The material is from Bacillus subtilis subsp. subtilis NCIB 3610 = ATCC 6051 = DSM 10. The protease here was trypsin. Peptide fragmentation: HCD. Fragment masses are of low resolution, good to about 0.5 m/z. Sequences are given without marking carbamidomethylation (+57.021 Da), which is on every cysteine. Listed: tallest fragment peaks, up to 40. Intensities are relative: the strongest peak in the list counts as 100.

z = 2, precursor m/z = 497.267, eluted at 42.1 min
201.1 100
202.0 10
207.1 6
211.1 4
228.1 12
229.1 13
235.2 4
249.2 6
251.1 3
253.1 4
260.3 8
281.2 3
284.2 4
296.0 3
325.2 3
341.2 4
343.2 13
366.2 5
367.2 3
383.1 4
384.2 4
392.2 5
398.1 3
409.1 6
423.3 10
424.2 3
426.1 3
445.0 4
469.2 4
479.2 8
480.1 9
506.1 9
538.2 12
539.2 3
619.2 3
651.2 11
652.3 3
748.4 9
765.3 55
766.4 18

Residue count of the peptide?
Number of residues: 8.

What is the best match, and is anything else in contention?
DINLDYLK
How sure: 99%
Also possible: none

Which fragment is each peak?
201.1: a2, 211.1: b2-H2O, 229.1: b2, 260.3: y2, 325.2: b3-H2O, 343.2: b3, 383.1: y6²⁺, 423.3: y3, 424.2: y3 isotope, 538.2: y4, 539.2: y4 isotope, 651.2: y5, 652.3: y5 isotope, 748.4: y6-NH3, 765.3: y6, 766.4: y6 isotope

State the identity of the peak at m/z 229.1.
m/z 229.1 is identified as b2, representing the first 2 residues (DI), charge 1+.

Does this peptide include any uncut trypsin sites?
Missed sites: 0.

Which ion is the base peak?
That's a2 at m/z 201.1, in other words the first 2 residues (DI), charge 1+, minus CO.